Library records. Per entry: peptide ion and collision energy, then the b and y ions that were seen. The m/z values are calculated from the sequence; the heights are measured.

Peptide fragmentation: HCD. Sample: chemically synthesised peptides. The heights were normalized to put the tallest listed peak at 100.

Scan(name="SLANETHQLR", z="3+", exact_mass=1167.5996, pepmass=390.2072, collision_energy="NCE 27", peak_list={175.119: (9, "y1"), 201.123: (23, "b2"), 272.160: (1, "b3"), 277.164: (7, "y4++"), 288.203: (8, "y2"), 327.688: (11, "y5++"), 392.209: (8, "y6++"), 416.262: (19, "y3"), 449.230: (29, "y7++"), 484.749: (100, "y8++"), 541.291: (5, "y9++"), 553.320: (28, "y4"), 654.368: (28, "y5"), 783.411: (20, "y6"), 897.454: (3, "y7")})

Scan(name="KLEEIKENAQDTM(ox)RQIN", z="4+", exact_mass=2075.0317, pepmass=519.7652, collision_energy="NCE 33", peak_list={133.061: (100, "y1"), 242.186: (10, "b2"), 246.145: (7, "y2"), 371.229: (6, "b3"), 389.697: (3, "y6++"), 435.750: (2, "b7++"), 467.240: (2, "b12+++"), 492.772: (13, "b8++"), 500.271: (10, "b4"), 528.290: (14, "b9++"), 530.305: (9, "y4"), 568.286: (13, "b14+++"), 569.277: (3, "y14+++"), 592.320: (3, "b10++"), 610.972: (27, "b15+++"), 613.356: (19, "b5"), 648.667: (3, "b16+++"), 649.833: (15, "b11++"), 677.340: (8, "y5"), 741.451: (2, "b6"), 773.875: (1, "b13++"), 778.388: (4, "y6"), 851.925: (4, "b14++"), 893.415: (3, "y7"), 915.954: (5, "b15++"), 1055.573: (1, "b9")})

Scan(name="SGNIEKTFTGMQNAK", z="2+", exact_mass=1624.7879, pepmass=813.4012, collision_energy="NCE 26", peak_list={147.113: (11, "y1"), 218.150: (12, "y2"), 259.104: (38, "b3"), 332.193: (9, "y3"), 372.188: (42, "b4"), 501.230: (39, "b5"), 648.313: (28, "y6"), 684.353: (10, "y12++"), 730.373: (13, "b7"), 740.348: (12, "b14++"), 741.375: (13, "y13++"), 749.361: (54, "y7"), 877.441: (15, "b8"), 896.429: (28, "y8"), 997.477: (100, "y9"), 1125.572: (54, "y10"), 1254.615: (45, "y11")})

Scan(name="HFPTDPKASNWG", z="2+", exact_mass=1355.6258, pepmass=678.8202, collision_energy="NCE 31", peak_list={262.119: (4, "y2"), 285.135: (100, "b2"), 376.162: (1, "y3"), 412.208: (1, "b7++"), 447.727: (1, "b8++"), 463.194: (1, "y4"), 483.235: (1, "b4"), 491.243: (2, "b9++"), 536.757: (3, "y10++"), 548.265: (1, "b10++"), 598.262: (14, "b5"), 641.304: (1, "b11++"), 662.326: (1, "y6"), 695.315: (1, "b6"), 759.378: (47, "y7"), 823.410: (1, "b7"), 874.405: (2, "y8"), 975.453: (1, "y9"), 981.479: (1, "b9"), 1072.506: (41, "y10"), 1095.522: (1, "b10"), 1219.574: (3, "y11")})

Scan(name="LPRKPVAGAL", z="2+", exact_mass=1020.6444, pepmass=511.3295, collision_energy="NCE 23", peak_list={132.102: (3, "y1"), 203.139: (4, "y2"), 211.144: (1, "b2"), 260.160: (2, "y3"), 331.198: (4, "y4"), 346.234: (1, "b6++"), 367.245: (1, "b3"), 381.753: (16, "b7++"), 406.261: (1, "y8++"), 410.264: (15, "b8++"), 445.782: (100, "b9++"), 454.787: (25, "y9++"), 495.340: (5, "b4"), 527.319: (4, "y6"), 655.414: (1, "y7"), 691.461: (10, "b6"), 762.498: (6, "b7"), 819.520: (3, "b8"), 890.557: (2, "b9"), 908.568: (1, "y9")})

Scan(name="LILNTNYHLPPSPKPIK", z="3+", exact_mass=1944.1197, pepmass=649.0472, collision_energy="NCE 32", peak_list={147.113: (20, "y1"), 227.175: (53, "b2"), 357.250: (24, "y3"), 383.745: (5, "y7++"), 432.271: (28, "y8++"), 582.397: (4, "y5"), 695.896: (4, "y12++"), 746.420: (11, "y13++"), 766.482: (12, "y7"), 803.441: (30, "y14++"), 859.983: (100, "y15++"), 863.535: (96, "y8"), 916.525: (11, "y16++"), 969.515: (12, "b8"), 976.619: (19, "y9"), 1113.678: (4, "y10")})

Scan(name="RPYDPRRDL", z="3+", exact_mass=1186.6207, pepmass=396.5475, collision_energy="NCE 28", peak_list={132.102: (1, "y1"), 254.161: (1, "b2"), 280.169: (1, "y4++"), 328.696: (100, "y5++"), 403.230: (1, "y3"), 417.224: (1, "b3"), 532.251: (52, "b4"), 656.384: (1, "y5")})

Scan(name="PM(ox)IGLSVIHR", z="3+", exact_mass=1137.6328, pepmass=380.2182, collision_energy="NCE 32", peak_list={156.593: (10, "y2++"), 175.119: (39, "y1"), 213.135: (16, "y3++"), 245.095: (34, "b2"), 262.669: (5, "y4++"), 306.185: (5, "y5++"), 312.178: (72, "y2"), 358.180: (16, "b3"), 362.727: (1, "y6++"), 391.238: (3, "y7++"), 415.201: (28, "b4"), 425.262: (100, "y3"), 447.780: (2, "y8++"), 521.297: (1, "y9++"), 524.330: (24, "y4"), 528.285: (14, "b5"), 611.362: (25, "y5"), 615.317: (11, "b6"), 714.385: (1, "b7"), 724.446: (3, "y6"), 781.468: (15, "y7"), 894.552: (1, "y8")})

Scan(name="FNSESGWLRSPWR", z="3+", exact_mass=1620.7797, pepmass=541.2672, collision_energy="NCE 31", peak_list={175.119: (6, "y1"), 262.119: (12, "b2"), 349.151: (2, "b3"), 351.196: (1, "y5++"), 407.738: (1, "y6++"), 458.251: (2, "y3"), 500.777: (2, "y7++"), 529.288: (8, "y8++"), 545.283: (3, "y4"), 572.804: (42, "y9++"), 637.325: (15, "y10++"), 680.841: (100, "y11++"), 737.863: (47, "y12++")})